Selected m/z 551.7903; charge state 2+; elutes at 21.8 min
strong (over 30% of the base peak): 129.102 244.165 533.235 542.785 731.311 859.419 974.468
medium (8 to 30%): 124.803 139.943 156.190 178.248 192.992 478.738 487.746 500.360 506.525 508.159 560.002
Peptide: KDEDDKKPK [near certain]
Intensity explained: 68%; Cleavages seen: 5 of 8; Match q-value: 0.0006
Assignments: y2 at 244.165; y4 at 500.360; y8 at 974.468; y8(2+) at 487.746; b6 at 731.311; b7 at 859.419; b8(2+) at 478.738; y1-H2O at 129.102; precursor-H2O(2+) at 542.785

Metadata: Conditions of this sample: organism: Saccharomyces cerevisiae. The digesting enzyme was trypsin. How were the ions fragmented? By HCD.